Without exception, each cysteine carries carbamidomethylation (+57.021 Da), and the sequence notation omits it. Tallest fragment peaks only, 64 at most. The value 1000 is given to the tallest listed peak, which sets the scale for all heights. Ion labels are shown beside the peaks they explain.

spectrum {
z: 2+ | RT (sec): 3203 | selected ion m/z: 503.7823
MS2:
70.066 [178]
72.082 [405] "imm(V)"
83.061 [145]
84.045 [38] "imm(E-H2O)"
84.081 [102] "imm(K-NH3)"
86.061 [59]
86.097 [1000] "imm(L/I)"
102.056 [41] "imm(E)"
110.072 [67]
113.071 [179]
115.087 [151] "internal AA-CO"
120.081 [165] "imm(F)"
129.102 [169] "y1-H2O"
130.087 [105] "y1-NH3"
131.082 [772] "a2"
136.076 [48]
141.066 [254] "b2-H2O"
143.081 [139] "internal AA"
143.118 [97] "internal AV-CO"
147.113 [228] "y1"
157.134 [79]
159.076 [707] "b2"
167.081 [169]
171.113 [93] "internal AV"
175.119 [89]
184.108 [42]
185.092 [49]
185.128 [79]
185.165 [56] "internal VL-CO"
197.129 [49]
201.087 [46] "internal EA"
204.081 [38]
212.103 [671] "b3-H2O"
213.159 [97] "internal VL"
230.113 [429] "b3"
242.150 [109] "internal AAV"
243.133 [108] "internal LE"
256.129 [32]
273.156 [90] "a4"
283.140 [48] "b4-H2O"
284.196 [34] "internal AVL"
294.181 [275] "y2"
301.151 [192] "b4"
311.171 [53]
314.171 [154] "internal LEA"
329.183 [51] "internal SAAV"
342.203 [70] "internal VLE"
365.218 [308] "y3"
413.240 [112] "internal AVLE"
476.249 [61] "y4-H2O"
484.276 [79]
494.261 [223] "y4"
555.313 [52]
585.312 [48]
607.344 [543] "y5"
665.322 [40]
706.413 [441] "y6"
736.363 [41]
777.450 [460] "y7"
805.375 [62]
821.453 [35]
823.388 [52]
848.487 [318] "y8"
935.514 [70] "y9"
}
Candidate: ASAAVLEAFK, very high
Modifications: none
Chemical formula: C46H75N11O14
Species: Myxococcus xanthus
Precursor neutral mass: 1005.550 Da

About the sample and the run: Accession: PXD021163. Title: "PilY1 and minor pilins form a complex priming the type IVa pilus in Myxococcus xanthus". The sample was prepared from Myxococcus xanthus DK 1622. Sample conditions: strain: DK1622 derivative. Protein cleavage by trypsin. Acquired on Q Exactive.